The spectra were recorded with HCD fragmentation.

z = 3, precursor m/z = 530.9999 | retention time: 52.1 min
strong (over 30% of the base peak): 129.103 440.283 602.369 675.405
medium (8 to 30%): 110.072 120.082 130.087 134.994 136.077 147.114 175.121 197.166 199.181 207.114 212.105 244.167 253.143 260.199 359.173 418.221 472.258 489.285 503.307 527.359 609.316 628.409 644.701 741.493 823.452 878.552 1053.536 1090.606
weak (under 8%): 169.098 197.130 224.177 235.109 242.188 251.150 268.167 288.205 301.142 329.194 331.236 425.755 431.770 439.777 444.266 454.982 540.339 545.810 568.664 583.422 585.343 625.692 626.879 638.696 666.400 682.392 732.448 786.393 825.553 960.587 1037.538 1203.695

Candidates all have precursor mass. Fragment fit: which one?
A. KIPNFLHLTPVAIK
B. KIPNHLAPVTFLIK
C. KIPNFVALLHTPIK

Answer: A
Matched b and y ions by option: 13 for A, 6 for B and 6 for C.

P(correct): 99%
Identified fragments:
110.07,immonium H
120.08,immonium F
129.10,y1-H2O+
130.09,y1-NH3+
147.11,y1+
224.18,b2-H2O+
242.19,b2+
260.20,y2+
268.17,int(PVA)
331.24,y3+
359.17,int(PNF)
425.76,b7++
439.78,y8++
472.26,int(IPNF)
527.36,y5+
609.32,int(PNFLH)
626.88,y11++
628.41,y6+
666.40,b12++
675.41,y12++
741.49,y7+
878.55,y8+